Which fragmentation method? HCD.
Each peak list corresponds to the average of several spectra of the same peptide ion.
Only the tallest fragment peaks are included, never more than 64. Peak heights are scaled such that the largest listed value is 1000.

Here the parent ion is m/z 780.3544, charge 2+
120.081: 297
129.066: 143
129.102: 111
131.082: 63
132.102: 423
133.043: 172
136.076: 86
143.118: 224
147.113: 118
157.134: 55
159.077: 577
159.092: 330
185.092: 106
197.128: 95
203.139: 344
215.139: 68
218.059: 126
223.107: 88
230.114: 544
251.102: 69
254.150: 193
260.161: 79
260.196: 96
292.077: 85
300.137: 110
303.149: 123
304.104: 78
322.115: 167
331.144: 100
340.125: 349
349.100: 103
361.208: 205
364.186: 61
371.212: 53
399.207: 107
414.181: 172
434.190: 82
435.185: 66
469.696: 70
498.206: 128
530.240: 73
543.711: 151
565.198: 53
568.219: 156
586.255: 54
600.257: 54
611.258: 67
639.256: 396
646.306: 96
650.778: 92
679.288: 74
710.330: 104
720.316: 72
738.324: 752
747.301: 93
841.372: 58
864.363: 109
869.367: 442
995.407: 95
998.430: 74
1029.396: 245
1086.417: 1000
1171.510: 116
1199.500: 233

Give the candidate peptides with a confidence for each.
DSHPMAVMC(+57.02)GITGAL (confidence 0.99)

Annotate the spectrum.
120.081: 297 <?>
129.066: 143 <internal GA>
129.102: 111 <?>
131.082: 63 <internal TG-CO>
132.102: 423 <y1>
133.043: 172 <immonium C(cam)>
136.076: 86 <?>
143.118: 224 <?>
147.113: 118 <?>
157.134: 55 <?>
159.077: 577 <internal TG>
159.092: 330 <?>
185.092: 106 <?>
197.128: 95 <internal IT-H2O>
203.139: 344 <y2>
215.139: 68 <internal IT>
218.059: 126 <internal C(+57.02)G>
223.107: 88 <?>
230.114: 544 <internal TGA>
251.102: 69 <?>
254.150: 193 <?>
260.161: 79 <y3>
260.196: 96 <?>
292.077: 85 <internal MC(+57.02)>
300.137: 110 <internal PMA>
303.149: 123 <?>
304.104: 78 <?>
322.115: 167 <b3-H2O>
331.144: 100 <internal C(+57.02)GI>
340.125: 349 <b3>
349.100: 103 <internal MC(+57.02)G>
361.208: 205 <y4>
364.186: 61 <?>
371.212: 53 <?>
399.207: 107 <internal PMAV>
414.181: 172 <?>
434.190: 82 <?>
435.185: 66 <b8(2+)>
469.696: 70 <?>
498.206: 128 <?>
530.240: 73 <internal PMAVM>
543.711: 151 <b10(2+)>
565.198: 53 <?>
568.219: 156 <b5>
586.255: 54 <?>
600.257: 54 <b11(2+)>
611.258: 67 <a6>
639.256: 396 <b6>
646.306: 96 <?>
650.778: 92 <b12(2+)>
679.288: 74 <b13(2+)>
710.330: 104 <a7>
720.316: 72 <b7-H2O>
738.324: 752 <b7>
747.301: 93 <?>
841.372: 58 <a8>
864.363: 109 <?>
869.367: 442 <b8>
995.407: 95 <?>
998.430: 74 <?>
1029.396: 245 <b9>
1086.417: 1000 <b10>
1171.510: 116 <a11>
1199.500: 233 <b11>

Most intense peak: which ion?
The ion b10 gives the peak at m/z 1086.417; it corresponds to the first 10 residues (DSHPMAVMCG), charge 1+.